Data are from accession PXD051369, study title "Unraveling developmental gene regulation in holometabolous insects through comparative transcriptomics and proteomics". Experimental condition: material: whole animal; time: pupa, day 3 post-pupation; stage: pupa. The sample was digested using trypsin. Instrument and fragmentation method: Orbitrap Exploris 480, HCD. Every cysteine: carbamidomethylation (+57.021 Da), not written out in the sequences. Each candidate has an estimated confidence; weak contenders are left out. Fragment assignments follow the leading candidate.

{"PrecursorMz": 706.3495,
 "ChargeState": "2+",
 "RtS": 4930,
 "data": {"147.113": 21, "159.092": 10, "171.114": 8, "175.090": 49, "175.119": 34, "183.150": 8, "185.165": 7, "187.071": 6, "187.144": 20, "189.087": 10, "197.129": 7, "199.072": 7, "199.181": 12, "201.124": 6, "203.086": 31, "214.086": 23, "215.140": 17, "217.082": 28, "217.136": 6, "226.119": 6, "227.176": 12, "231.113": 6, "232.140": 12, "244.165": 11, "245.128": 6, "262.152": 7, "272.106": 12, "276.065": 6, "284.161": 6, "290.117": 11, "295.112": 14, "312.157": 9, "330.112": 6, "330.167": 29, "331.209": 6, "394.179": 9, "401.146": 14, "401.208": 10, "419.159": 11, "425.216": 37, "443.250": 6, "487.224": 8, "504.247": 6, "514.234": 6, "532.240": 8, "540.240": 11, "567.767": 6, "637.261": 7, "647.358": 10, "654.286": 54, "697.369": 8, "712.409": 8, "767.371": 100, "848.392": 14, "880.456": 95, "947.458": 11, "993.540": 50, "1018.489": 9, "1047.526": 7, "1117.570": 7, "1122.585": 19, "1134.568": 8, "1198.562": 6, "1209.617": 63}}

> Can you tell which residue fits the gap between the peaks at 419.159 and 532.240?
A residue mass of 113.084, that of leucine or isoleucine (L/I), matches the observed gap of 113.081.

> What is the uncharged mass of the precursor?
A neutral mass of 1410.684 Da follows from (m/z − 1.00728) × 2.

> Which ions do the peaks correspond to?
175.119	y1
262.152	y2
425.216	y3
540.240	y4
654.286	y5
767.371	y6
880.456	y7
993.540	y8
1122.585	y9
1209.617	y10
203.086	b2
290.117	b3
419.159	b4
532.240	b5
245.128	y2-NH3
637.261	y5-NH3
272.106	b3-H2O
401.146	b4-H2O
514.234	b5-H2O
175.090	a2
504.247	a5
189.087	internal-SE-CO
199.072	internal-SE-H2O
199.181	internal-LL-CO
217.082	internal-SE
227.176	internal-LL
312.157	internal-SEL-H2O
330.167	internal-SEL
443.250	internal-SELL

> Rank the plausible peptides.
AMSELLINDYSR
Confidence in the match: 99%
Close rivals: none

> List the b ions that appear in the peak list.
b2, b3, b4 and b5.

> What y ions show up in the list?
y1, y2, y3, y4, y5, y6, y7, y8, y9 and y10.